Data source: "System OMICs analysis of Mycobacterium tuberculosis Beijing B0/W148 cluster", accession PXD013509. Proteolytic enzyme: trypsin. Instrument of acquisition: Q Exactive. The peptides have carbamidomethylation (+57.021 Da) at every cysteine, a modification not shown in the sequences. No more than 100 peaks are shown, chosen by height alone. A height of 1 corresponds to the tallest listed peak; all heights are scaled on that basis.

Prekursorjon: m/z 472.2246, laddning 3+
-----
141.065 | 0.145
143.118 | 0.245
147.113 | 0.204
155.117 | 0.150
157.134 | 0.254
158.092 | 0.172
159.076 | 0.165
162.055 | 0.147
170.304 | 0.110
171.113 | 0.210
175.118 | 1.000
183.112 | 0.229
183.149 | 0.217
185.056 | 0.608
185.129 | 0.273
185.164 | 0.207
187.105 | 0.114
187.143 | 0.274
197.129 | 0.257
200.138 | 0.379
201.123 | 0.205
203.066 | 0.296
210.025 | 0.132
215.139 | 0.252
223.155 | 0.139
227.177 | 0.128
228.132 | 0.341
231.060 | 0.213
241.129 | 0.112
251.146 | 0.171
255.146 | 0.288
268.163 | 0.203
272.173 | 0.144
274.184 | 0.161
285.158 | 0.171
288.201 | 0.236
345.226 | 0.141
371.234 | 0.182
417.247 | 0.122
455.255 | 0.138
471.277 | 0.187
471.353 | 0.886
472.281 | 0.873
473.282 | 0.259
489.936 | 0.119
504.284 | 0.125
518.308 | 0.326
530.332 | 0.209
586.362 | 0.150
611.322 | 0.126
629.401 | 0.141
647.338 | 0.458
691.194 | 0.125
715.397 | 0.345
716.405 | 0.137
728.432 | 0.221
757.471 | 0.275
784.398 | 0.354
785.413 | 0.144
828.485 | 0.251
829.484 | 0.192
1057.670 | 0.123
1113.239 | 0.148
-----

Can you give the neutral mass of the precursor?
1413.652 Da; that is (m/z − 1.00728) times 3.

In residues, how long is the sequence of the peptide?
The peptide has 12 residues.

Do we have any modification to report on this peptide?
No modifications to list.

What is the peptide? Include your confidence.
DDASEIHEFPVR [almost certain]

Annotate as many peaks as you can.
y1 at 175.12; y2 at 274.18; y3 at 371.23; y4 at 518.31; y5 at 647.34; y6 at 784.40; b2 at 231.06; y1-NH3 at 158.09; y4-NH3++ at 251.15; a2 at 203.07
Probable co-eluting peptide: LTAALQGLR, charge 2, m/z 471.79; its peaks: b2 at 215.14; y2 at 288.20; y4 at 473.28; y5 at 586.36; y7 at 728.43; y8 at 829.48